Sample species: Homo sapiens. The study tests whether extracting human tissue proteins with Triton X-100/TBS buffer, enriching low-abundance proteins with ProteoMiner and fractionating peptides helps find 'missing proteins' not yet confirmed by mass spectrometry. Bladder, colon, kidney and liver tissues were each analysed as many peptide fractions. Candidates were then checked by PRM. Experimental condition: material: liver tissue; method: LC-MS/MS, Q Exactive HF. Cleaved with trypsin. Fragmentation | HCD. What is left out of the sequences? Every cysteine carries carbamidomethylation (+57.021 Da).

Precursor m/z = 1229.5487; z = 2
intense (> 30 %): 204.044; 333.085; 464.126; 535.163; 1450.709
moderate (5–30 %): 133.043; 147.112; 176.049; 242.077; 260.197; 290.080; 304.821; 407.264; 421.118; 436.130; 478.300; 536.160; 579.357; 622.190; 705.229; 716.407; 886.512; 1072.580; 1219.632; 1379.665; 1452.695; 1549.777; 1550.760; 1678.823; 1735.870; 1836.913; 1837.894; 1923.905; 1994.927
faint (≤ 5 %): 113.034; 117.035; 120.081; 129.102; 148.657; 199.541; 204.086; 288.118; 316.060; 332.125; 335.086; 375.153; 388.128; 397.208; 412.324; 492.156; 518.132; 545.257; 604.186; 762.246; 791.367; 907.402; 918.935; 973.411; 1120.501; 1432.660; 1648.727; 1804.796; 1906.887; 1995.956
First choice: (+43.01)-CEMASTGEVACFGEGIHTAFLK, probability 99%
PTMs: carbamylation on the N-terminus
Formula: C104H160N28O35S3
Calculated mass: 2457.0763 Da
Precursor mass error: +2.7 ppm
Backbone bonds with an ion: 18 of 21
Residues whose order the peaks leave open: T6-G7, G13-E14, G15-I16
Marked peaks: 120.081 [imm. F] | 129.102 [y1-H2O] | 133.043 [imm. C(cam)] | 147.112 [y1] | 176.049 [a1] | 204.044 [b1] | 260.197 [y2] | 288.118 [int. TGE] | 332.125 [int. EMA] | 333.085 [b2] | 407.264 [y3] | 436.130 [a3] | 464.126 [b3] | 478.300 [y4] | 535.163 [b4] | 579.357 [y5] | 604.186 [b5-H2O] | 622.190 [b5] | 705.229 [b6-H2O] | 716.407 [y6] | 762.246 [b7-H2O] | 886.512 [y8] | 918.935 [y17^2] | 1072.580 [y10] | 1219.632 [y11] | 1379.665 [y12] | 1450.709 [y13] | 1549.777 [y14] | 1678.823 [y15] | 1836.913 [y17] | 1906.887 [y18-NH3] | 1923.905 [y18] | 1994.927 [y19]